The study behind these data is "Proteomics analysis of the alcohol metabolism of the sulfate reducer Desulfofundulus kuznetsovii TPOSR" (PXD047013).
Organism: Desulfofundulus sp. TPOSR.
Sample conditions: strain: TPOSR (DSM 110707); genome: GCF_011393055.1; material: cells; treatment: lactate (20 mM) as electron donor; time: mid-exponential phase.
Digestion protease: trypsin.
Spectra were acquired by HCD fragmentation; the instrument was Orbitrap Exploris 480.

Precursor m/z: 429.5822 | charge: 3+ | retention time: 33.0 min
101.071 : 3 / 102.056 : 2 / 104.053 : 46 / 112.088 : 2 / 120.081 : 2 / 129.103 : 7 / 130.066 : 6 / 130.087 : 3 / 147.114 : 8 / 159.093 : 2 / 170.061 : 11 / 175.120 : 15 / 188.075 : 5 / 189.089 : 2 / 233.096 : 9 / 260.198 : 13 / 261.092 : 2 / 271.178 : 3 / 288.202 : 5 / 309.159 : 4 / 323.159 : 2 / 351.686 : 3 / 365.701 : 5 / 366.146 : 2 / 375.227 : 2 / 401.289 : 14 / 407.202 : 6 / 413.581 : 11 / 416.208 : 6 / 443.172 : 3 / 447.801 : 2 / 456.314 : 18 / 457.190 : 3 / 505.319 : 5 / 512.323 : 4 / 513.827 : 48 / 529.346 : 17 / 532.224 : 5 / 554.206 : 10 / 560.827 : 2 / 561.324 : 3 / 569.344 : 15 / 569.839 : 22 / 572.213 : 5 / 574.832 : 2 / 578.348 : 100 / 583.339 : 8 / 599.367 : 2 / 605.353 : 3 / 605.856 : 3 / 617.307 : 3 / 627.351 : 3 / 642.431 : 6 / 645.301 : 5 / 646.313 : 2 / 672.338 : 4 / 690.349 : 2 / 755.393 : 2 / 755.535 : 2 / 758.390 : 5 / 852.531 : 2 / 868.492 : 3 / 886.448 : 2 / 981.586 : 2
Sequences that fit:
- MEDRLLQLLR: 99%
Modified residues: none; Molecular formula: C55H99N17O16S; Calculated mass: 1285.7176 Da; Error: +5.5 ppm; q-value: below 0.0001; Measured neutral mass: 1285.725 Da
Identified fragments: 175.12 [y1 +R], 288.20 [y2 +L], 401.29 [y3 +L], 529.35 [y4 +Q], 642.43 [y5 +L], 456.31 [y7^2+ +RL], 513.83 [y8^2+ +D], 578.35 [y9^2+ +E], 261.09 [b2 +ME], 532.22 [b4 +DR], 645.30 [b5 +L], 323.16 [b5^2+], 758.39 [b6 +L], 886.45 [b7 +Q], 271.18 [y2-17], 512.32 [y4-17], 447.80 [y7-17^2+], 505.32 [y8-17^2+], 569.34 [y9-18^2+], 569.84 [y9-17^2+], 233.10 [a2], 617.31 [a5], 101.07 [Q immonium], 102.06 [E immonium], 104.05 [M immonium], 112.09 [R-17 immonium]